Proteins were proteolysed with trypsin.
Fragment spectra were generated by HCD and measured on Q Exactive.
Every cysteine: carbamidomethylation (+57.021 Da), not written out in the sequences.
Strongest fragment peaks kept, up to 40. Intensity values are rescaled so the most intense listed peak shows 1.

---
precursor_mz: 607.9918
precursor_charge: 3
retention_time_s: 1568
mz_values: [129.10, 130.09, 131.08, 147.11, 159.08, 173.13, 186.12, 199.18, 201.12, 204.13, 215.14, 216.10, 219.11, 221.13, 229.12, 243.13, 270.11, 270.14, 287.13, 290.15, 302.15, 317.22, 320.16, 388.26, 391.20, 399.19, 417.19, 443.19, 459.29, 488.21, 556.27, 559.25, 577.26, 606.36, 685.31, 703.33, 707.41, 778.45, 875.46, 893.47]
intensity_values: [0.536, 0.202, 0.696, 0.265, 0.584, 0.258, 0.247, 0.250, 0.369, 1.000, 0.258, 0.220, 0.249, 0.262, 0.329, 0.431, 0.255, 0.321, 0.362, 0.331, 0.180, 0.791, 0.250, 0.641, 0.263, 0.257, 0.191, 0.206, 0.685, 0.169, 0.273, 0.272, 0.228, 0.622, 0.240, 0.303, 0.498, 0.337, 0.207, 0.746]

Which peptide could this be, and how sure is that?
SAQSSIELLDATFAALGK
How sure: near certain, 99%

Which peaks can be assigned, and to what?
147.11 y1+
204.13 y2+
317.22 y3+
388.26 y4+
459.29 y5+
606.36 y6+
707.41 y7+
778.45 y8+
893.47 y9+
159.08 b2+
287.13 b3+
703.33 b7+
129.10 y1-H2O+
130.09 y1-NH3+
186.12 y2-H2O+
875.46 y9-H2O+
270.11 b3-NH3+
443.19 b5-H2O+
556.27 b6-H2O+
685.31 b7-H2O+
131.08 a2+
173.13 int SI-CO
201.12 int SI
215.14 int IE-CO
216.10 int QS
219.11 int FA
229.12 int LD
243.13 int IE
290.15 int FAA
302.15 int ATF-H2O
320.16 int ATF
391.20 int ATFA

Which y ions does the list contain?
y1, y2, y3, y4, y5, y6, y7, y8 and y9.